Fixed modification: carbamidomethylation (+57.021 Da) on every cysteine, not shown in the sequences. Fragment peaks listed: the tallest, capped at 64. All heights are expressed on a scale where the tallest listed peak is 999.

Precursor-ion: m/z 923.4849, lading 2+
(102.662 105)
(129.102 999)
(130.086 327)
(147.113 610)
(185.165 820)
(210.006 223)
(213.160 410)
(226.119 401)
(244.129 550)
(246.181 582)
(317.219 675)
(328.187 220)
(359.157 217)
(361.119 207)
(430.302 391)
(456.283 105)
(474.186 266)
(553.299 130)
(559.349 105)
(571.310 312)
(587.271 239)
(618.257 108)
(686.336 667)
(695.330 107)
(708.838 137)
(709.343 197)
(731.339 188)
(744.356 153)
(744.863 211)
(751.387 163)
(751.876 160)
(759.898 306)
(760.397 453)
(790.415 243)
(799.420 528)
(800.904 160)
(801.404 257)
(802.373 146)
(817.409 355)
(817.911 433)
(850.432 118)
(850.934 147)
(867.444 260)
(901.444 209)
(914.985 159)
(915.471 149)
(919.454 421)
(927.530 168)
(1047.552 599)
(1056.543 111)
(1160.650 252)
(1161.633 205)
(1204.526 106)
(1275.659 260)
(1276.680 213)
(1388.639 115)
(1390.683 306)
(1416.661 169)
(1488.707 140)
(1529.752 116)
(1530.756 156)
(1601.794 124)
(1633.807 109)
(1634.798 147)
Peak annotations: y1-H2O at 129.102, y1-NH3 at 130.086, y1 at 147.113, a2 at 185.165, b2 at 213.160, int(DK) at 244.129, y2 at 246.181, y3 at 317.219, b3 at 328.187, int(DKD) at 359.157, int(ECA) at 361.119, y4 at 430.302, b4 at 456.283, int(DKDD) at 474.186, b5-H2O at 553.299, y5 at 559.349, b5 at 571.310, b6 at 686.336, b12++ at 708.838, b12++ isotope at 709.343, y13-NH3++ at 751.387, y13++ at 759.898, y13++ isotope at 760.397, y7 at 790.415, b7 at 799.420, b14++ at 800.904, b14++ isotope at 801.404, y14++ at 817.409, y14++ isotope at 817.911, b15++ at 850.432, b15++ isotope at 850.934, y8-H2O at 901.444, y8 at 919.454, y9 at 1047.552, y11 at 1275.659, y12 at 1390.683, b12 at 1416.661, b13 at 1529.752, b13 isotope at 1530.756, y14 at 1633.807, y14 isotope at 1634.798
Top candidate: IVDKDDIKECAEIAVK
Match probability: 99%
Modifications: only the fixed ones | Chemical formula: C79H136N20O28S | Monoisotopic mass: 1844.9554 Da | Backbone bonds with an ion: 13 of 15 | Protein: Phosphate butyryltransferase (Phosphotransbutyrylase) (ptb1, Q189Q9) | Protein positions: 70-85 | Organism: Clostridioides difficile | Observed mass: 1844.955 Da

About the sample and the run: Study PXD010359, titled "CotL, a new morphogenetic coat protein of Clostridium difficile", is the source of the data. This sample is of Clostridioides difficile 630 origin. The sample: strain: 630; material: spores; extract: total spore proteins, urea 8 M. The protease here was trypsin. The measurements used Q Exactive HF as the mass spectrometer and HCD for fragmentation.